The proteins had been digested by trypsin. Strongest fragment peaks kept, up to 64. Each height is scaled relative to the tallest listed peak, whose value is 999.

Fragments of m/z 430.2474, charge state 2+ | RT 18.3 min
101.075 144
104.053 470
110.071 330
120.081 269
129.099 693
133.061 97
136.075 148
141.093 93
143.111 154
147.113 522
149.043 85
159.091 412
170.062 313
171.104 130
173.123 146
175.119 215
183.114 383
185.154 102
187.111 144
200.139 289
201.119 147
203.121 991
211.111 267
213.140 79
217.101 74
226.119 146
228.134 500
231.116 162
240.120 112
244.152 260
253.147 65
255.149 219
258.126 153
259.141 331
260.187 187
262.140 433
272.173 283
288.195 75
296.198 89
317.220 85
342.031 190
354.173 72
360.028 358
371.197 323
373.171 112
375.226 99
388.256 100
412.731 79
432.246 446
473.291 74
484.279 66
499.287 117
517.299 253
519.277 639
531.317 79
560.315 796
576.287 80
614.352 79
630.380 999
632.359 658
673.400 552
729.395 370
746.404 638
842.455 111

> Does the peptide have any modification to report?
No modifications to list.

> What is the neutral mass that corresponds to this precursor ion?
The calculation (m/z − 1.00728) × 2 returns 858.480 Da.

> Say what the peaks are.
147.113 is y1, 200.139 is a2, 228.134 is b2, 262.140 is y2, 373.171 is internal SGID, 375.226 is y3, 432.246 is y4, 519.277 is y5, 614.352 is y6-H2O, 632.359 is y6, 746.404 is y7

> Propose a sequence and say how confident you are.
LNLSGIDK (99%)

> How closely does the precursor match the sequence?
m/z (calc) = 430.2478; error = -1.0 ppm.

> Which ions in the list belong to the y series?
y1, y2, y3, y4, y5, y6 and y7.

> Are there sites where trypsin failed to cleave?
Missed sites: 0.

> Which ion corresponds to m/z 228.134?
The ion at m/z 228.134 is b2, corresponding to the first 2 residues (LN), charge 1+.